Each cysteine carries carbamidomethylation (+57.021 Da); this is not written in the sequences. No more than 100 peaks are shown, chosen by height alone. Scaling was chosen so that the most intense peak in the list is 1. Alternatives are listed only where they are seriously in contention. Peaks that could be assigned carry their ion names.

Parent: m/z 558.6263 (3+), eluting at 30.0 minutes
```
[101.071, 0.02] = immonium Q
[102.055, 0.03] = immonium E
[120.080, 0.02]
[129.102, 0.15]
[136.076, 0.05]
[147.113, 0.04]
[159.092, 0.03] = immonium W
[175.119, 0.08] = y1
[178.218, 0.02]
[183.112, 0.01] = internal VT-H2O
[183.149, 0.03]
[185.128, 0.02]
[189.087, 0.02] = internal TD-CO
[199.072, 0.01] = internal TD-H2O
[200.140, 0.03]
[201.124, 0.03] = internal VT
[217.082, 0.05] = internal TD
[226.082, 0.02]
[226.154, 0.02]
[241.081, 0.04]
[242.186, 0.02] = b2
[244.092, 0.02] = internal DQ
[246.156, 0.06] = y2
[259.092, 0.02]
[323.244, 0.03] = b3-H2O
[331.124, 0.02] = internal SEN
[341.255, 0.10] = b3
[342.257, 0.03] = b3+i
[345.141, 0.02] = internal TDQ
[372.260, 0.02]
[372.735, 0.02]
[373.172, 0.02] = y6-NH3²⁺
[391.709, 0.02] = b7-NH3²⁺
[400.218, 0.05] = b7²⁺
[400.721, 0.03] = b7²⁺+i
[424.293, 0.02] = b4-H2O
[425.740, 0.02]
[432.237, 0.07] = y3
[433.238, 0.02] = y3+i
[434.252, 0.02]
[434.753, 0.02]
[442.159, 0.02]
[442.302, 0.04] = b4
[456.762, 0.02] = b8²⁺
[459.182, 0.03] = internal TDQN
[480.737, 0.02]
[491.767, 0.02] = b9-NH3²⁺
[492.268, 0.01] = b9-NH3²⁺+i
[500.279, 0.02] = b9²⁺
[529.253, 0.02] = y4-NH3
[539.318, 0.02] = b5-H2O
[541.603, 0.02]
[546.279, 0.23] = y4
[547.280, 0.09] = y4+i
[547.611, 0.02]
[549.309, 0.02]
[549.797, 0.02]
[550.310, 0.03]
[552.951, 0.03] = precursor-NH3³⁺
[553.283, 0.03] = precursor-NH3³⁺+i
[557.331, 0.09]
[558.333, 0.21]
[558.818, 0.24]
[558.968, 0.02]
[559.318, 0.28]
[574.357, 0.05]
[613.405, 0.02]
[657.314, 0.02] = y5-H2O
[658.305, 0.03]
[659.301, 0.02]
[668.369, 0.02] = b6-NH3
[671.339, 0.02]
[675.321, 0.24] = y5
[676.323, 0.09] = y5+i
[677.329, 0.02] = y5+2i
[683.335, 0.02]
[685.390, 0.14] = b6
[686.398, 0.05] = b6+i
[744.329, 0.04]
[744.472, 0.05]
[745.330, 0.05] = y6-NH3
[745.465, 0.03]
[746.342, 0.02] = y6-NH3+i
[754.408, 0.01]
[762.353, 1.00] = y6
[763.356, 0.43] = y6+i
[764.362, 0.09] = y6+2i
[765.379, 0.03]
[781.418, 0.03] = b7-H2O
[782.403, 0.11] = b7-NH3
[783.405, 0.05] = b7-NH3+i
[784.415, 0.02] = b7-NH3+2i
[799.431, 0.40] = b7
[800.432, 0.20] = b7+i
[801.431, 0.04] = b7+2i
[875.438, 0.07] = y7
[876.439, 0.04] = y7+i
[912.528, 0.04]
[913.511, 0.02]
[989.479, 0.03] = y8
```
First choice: KLVTDQNISENWAR
Certainty: near certain
Lower-ranked matches: none close
PTMs: none; Molecular formula: C72H116N22O24; Calculated monoisotopic mass: 1672.8533 Da; Mass error: +2.3 ppm; Backbone bonds with an ion: 11 of 13; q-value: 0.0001; Measured neutral mass: 1672.857 Da

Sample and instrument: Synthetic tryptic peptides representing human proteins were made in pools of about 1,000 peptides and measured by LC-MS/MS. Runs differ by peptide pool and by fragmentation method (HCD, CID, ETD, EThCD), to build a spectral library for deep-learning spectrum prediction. Experimental condition: run type: standard; material: synthetic tryptic peptide pool. MS/MS on Orbitrap Fusion ETD, fragmentation by HCD. The peptides are synthetic standards.